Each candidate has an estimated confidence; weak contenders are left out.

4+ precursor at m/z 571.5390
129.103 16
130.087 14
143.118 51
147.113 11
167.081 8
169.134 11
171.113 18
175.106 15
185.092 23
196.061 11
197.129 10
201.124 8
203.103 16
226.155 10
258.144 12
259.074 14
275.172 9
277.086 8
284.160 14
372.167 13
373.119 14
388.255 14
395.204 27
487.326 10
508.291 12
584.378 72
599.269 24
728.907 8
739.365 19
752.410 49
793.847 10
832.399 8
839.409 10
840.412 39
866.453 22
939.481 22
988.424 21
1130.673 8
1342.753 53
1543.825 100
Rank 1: YAHLEQMDPKEEDIPVLQK
Confidence: fairly confident
Lower-ranked matches: nothing close
PTMs: none
Mass error: +0.7 ppm
Backbone bonds with an ion: 8 of 18
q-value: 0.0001
Marked peaks:
129.103 16 y1-H2O
130.087 14 y1-NH3
143.118 51 unassigned
147.113 11 y1
167.081 8 unassigned
169.134 11 unassigned
171.113 18 unassigned
175.106 15 unassigned
185.092 23 unassigned
196.061 11 unassigned
197.129 10 unassigned
201.124 8 unassigned
203.103 16 unassigned
226.155 10 unassigned
258.144 12 y2-NH3
259.074 14 unassigned
275.172 9 y2
277.086 8 unassigned
284.160 14 unassigned
372.167 13 b3
373.119 14 unassigned
388.255 14 y3
395.204 27 unassigned
487.326 10 y4
508.291 12 unassigned
584.378 72 y5
599.269 24 int(PKEED)
728.907 8 unassigned
739.365 19 unassigned
752.410 49 unassigned
793.847 10 b13(2+)
832.399 8 unassigned
839.409 10 unassigned
840.412 39 unassigned
866.453 22 unassigned
939.481 22 unassigned
988.424 21 b8
1130.673 8 unassigned
1342.753 53 unassigned
1543.825 100 unassigned

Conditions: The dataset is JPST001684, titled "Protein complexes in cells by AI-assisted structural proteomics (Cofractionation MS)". The sample comes from Bacillus subtilis subsp. subtilis str. 168. Protease: trypsin. MS/MS acquired on Q Exactive.